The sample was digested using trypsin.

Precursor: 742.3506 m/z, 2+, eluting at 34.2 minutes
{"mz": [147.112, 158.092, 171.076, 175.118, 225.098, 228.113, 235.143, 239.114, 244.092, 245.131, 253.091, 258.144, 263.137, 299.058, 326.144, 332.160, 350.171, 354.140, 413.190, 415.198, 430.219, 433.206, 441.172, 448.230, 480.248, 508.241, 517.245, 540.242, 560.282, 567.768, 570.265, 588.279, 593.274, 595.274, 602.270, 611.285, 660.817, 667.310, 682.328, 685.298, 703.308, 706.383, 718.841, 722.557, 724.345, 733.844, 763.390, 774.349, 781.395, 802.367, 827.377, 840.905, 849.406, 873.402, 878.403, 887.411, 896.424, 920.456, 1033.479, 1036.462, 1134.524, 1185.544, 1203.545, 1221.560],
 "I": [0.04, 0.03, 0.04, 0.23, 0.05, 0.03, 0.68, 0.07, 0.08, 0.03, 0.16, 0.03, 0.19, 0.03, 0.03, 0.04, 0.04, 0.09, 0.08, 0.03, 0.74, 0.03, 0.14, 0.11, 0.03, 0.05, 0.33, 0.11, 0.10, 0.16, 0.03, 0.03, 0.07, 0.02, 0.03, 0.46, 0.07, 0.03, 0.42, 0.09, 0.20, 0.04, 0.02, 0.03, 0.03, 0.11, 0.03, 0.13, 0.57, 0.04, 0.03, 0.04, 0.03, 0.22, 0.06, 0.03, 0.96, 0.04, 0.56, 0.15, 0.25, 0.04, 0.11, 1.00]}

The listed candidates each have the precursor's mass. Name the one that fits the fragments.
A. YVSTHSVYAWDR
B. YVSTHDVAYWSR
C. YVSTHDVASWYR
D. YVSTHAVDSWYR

B, YVSTHDVAYWSR. Ion types: b and y; matched: 12 for A, 19 for B, 17 for C and 14 for D.

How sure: 99%
Peaks accounted for: 158.092 y1-NH3, 175.118 y1, 225.098 int(HD-CO), 235.143 a2, 239.114 int(TH), 245.131 b2-H2O, 253.091 int(HD), 263.137 b2, 326.144 int(STH), 332.160 b3-H2O, 350.171 b3, 354.140 int(THD), 430.219 y3-H2O, 433.206 b4-H2O, 441.172 int(STHD), 448.230 y3, 508.241 y8-H2O++, 517.245 y8++, 560.282 a5, 567.768 y9++, 570.265 b5-H2O, 588.279 b5, 593.274 y4-H2O, 602.270 y10-H2O++, 611.285 y4, 660.817 y11++, 682.328 y5, 685.298 b6-H2O, 703.308 b6, 733.844 precursor-NH3++, 763.390 y6-H2O, 781.395 y6, 802.367 b7, 873.402 b8, 878.403 y7-H2O, 896.424 y7, 1033.479 y8, 1036.462 b9, 1134.524 y9, 1203.545 y10-H2O, 1221.560 y10